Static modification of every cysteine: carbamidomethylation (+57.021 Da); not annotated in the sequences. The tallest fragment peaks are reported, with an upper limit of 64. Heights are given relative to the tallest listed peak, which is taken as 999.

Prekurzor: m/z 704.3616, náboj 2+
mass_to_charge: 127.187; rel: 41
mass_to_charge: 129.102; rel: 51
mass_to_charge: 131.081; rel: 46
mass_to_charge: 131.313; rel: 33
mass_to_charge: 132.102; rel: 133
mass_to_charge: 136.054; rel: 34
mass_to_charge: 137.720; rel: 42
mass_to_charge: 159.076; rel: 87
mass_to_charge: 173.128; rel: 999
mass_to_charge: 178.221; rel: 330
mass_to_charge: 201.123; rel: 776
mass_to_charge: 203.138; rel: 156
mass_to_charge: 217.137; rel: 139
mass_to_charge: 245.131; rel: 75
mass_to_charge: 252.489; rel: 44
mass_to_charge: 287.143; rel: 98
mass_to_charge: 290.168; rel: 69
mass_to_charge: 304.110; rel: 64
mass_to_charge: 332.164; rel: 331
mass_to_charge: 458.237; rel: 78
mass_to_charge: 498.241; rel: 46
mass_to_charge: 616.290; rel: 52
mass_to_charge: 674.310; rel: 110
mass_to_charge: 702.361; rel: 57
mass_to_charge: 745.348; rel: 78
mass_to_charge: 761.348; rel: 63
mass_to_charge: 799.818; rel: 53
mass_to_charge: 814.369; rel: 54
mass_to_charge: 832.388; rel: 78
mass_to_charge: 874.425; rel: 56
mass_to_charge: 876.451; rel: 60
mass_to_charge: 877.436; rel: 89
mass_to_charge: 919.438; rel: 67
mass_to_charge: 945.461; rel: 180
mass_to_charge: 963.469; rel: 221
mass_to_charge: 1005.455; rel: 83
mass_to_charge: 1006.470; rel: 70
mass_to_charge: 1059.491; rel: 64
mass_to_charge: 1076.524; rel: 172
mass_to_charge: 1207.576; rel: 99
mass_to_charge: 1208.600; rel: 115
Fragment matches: 131.081 SA-CO internal; 132.102 y1; 159.076 SA internal; 173.128 a2; 201.123 b2; 203.138 y2; 217.137 ML-CO internal; 245.131 ML internal; 290.168 y3; 304.110 SES internal; 332.164 b3; 458.237 SK(gg)Q internal; 616.290 y6-H2O; 876.451 y7; 945.461 y8-H2O; 963.469 y8; 1207.576 y10
What it could be:
* TVMLSK(gg)QSESAI, very high
Calculated mass: 1406.7075 Da; Mass error: +0.8 ppm; Share of listed intensity explained: 65%; Bonds covered: 7 of 11; Protein: Choline/ethanolamine transporter FLVCR1 (FLVCR1, Q9Y5Y0); Measured neutral mass: 1406.709 Da; Order not fixed by the main ion series: T1-V2, K6-E9

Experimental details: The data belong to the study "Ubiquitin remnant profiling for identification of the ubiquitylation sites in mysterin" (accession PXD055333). The sample was prepared from Homo sapiens. Conditions of this sample: strain: HEK293T; material: cells; genotype: mysterin ATPase mutant (K2426A/K2775A) overexpression; extract: K-ε-GG ubiquitin remnant peptide enrichment. Enzyme: trypsin. Spectra were recorded on Orbitrap Fusion Lumos using HCD fragmentation.